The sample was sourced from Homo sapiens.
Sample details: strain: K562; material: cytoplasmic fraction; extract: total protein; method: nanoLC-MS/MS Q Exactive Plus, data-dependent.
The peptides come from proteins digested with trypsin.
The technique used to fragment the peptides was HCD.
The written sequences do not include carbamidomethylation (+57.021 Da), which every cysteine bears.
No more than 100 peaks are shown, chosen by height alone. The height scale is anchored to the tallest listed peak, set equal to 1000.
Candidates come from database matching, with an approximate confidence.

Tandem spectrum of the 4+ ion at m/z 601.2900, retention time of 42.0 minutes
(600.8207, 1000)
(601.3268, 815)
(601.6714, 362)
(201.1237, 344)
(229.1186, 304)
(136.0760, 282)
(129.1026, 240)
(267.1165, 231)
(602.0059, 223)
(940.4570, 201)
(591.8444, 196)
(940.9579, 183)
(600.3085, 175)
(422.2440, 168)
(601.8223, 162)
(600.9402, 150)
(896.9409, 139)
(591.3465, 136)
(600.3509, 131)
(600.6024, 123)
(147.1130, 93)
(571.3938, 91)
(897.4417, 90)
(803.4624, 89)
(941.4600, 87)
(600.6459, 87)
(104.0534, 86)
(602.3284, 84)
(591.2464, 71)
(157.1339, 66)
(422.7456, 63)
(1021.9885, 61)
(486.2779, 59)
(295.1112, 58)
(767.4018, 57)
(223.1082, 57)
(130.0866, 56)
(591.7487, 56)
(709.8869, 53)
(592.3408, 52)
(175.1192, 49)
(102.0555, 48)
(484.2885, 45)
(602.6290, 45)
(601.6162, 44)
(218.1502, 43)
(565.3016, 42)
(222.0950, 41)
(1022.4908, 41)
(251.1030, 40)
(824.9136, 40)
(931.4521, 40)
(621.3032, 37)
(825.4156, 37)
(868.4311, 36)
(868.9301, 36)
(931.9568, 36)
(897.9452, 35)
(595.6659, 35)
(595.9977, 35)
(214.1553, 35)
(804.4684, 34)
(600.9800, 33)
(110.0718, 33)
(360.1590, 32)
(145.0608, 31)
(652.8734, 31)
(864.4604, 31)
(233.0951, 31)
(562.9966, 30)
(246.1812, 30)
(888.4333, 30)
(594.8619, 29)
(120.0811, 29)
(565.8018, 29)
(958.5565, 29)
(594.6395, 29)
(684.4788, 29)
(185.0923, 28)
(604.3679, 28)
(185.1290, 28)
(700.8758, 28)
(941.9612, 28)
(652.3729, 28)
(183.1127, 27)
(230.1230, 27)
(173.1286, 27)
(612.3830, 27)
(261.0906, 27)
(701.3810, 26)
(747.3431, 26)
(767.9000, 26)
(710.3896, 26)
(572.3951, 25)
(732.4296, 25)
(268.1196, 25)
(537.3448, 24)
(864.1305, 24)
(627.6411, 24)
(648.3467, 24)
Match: VEMYSGSDDDDDFNKLPKKAK (90%)
Precursor error: +8.4 ppm
Share of listed intensity explained: 41%
Bonds covered: 15 of 20
Source protein: Eukaryotic translation initiation factor 5B (EIF5B, O60841)
Organism: Homo sapiens
Neutral mass: 2401.131 Da
Order not fixed by the main ion series: V1-E2, F13-K15, P17-K19
Fragment ions:
102.0555: immonium E
104.0534: immonium M
120.0811: immonium F
129.1026: y1-H2O
130.0866: y1-NH3
136.0760: immonium Y
145.0608: internal SG
147.1130: y1
201.1237: a2
218.1502: y2
223.1082: internal YS-CO
229.1186: b2
230.1230: b2 13C
233.0951: internal EM-CO
251.1030: internal YS
261.0906: internal EM
267.1165: internal MY-CO
268.1196: internal MY-CO 13C
295.1112: internal MY
360.1590: b3
537.3448: y9^2+
571.3938: y5
572.3951: y5 13C
594.8619: y10^2+
652.3729: y11^2+
652.8734: y11^2+ 13C
684.4788: y6
700.8758: y12-H2O^2+
701.3810: y12-H2O^2+ 13C
709.8869: y12^2+
710.3896: y12^2+ 13C
767.4018: y13^2+
767.9000: y13^2+ 13C
824.9136: y14^2+
825.4156: y14^2+ 13C
868.4311: y15^2+
868.9301: y15^2+ 13C
888.4333: y16-NH3^2+
896.9409: y16^2+
897.4417: y16^2+ 13C
897.9452: y16^2+ 13C2
931.4521: y17-H2O^2+
931.9568: y17-H2O^2+ 13C
940.4570: y17^2+
940.9579: y17^2+ 13C
941.4600: y17^2+ 13C2
941.9612: y17^2+ 13C3
1021.9885: y18^2+
1022.4908: y18^2+ 13C